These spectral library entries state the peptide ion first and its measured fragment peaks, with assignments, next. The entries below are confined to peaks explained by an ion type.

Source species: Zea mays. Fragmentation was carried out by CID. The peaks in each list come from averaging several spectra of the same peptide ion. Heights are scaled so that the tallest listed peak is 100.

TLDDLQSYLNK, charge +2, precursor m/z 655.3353
187.142: 15 = a2
215.135: 5 = b2
261.151: 9 = y2
312.156: 3 = b3-H2O
330.158: 8 = b3
374.234: 14 = y3
427.177: 6 = b4-H2O
445.184: 26 = b4
472.192: 5 = int(DDLQ)
530.274: 14 = a5
537.296: 16 = y4
540.258: 7 = b5-H2O
558.266: 8 = b5
604.801: 4 = y10²⁺
606.317: 3 = y5-H2O
624.326: 54 = y5
646.823: 4 = prec-NH3²⁺
668.312: 6 = b6-H2O
686.315: 5 = b6
687.329: 4 = b6+i
734.370: 10 = y6-H2O
735.356: 23 = y6-NH3
752.381: 47 = y6
773.356: 6 = b7
865.469: 29 = y7
919.406: 3 = b8-NH3
936.434: 4 = b8
980.493: 34 = y8
1077.508: 7 = y9-H2O
1095.517: 100 = y9
1208.594: 3 = y10
Probability correct: 0.99

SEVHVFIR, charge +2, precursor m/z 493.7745
217.077: 6 = b2
271.172: 2 = y2-NH3
288.197: 2 = y2
316.144: 1 = b3
336.197: 29 = y5²⁺
384.192: 3 = int(HVF)
385.201: 1 = int(HVF)+i
385.731: 11 = y6²⁺
418.239: 3 = y3-NH3
425.206: 8 = a4
435.265: 45 = y3
441.246: 4 = y7-H2O²⁺
450.249: 5 = y7²⁺
453.203: 15 = b4
483.261: 2 = int(VHVF)
484.756: 4 = prec-H2O²⁺
497.279: 4 = int(HVFI)
517.304: 5 = y4-NH3
524.275: 3 = a5
534.332: 89 = y4
552.270: 9 = b5
654.367: 9 = y5-NH3
655.361: 3 = y5-NH3+i
671.343: 2 = a6
671.388: 100 = y5
699.332: 7 = b6
753.426: 3 = y6-NH3
770.456: 45 = y6
812.420: 2 = b7
899.498: 2 = y7
900.501: 2 = y7+i
Probability correct: 0.99

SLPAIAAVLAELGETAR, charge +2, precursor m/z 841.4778
298.171: 15 = b3
351.196: 13 = b4-H2O
353.210: 21 = int(PAIA)
369.207: 29 = b4
424.246: 29 = int(PAIAA)
454.296: 12 = a5
476.238: 13 = y4
482.290: 25 = b5
523.316: 29 = int(PAIAAV)
533.258: 35 = y5
535.314: 16 = b6-H2O
553.326: 17 = b6
606.353: 24 = b7-H2O
624.361: 21 = b7
646.340: 31 = y6
705.419: 28 = b8-H2O
723.427: 22 = b8
741.408: 87 = y15²⁺
775.384: 52 = y7
818.500: 11 = b9-H2O
846.419: 100 = y8
959.502: 76 = y9
1058.568: 46 = y10
1129.606: 35 = y11
1200.642: 50 = y12
Probability correct: 0.99